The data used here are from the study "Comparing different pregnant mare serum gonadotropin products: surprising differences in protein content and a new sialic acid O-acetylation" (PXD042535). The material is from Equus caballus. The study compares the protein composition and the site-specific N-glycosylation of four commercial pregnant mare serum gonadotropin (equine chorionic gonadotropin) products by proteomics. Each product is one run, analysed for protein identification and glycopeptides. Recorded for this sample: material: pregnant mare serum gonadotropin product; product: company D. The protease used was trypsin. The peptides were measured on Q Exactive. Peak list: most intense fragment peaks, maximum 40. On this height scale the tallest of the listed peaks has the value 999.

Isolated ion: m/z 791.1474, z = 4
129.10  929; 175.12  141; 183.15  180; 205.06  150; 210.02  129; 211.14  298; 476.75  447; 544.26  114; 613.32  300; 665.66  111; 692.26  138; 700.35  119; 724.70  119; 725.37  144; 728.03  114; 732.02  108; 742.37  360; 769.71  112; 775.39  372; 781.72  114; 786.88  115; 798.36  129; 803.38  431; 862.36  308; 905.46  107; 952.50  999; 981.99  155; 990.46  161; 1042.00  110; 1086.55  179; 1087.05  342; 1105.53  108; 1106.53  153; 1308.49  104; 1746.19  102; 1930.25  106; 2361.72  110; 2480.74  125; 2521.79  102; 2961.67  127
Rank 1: GM[Oxidation]EDKDGLKPIIDKPPEDSQPLEMLGHR - probable
Monoisotopic mass: 3160.5533 Da
Protein match: Inter-alpha-trypsin inhibitor heavy chain H1 (ITIH1, A0A9L0S1S1)
Measured neutral mass: 3160.560 Da
Order taken from the database: G1-M2, E3-D6, G7-L8, I11-K14, P15-D18, S19-Q20, M24-H27
Matched peaks: 175.12 (y1+); 183.15 (int. PI-CO); 205.06 (b2+); 211.14 (int. PI); 476.75 (y8++); 544.26 (b10++); 613.32 (y5+); 665.66 (b18+++); 692.26 (b6+); 724.70 (y19+++); 742.37 (y6+); 769.71 (b21+++); 786.88 (precursor-NH3++++); 798.36 (b8-CH4SO+); 803.38 (y14++); 862.36 (b8+); 952.50 (y8+); 990.46 (b9+); 1086.55 (y19++); 1087.05 (y19++ iso1); 1105.53 (b20++)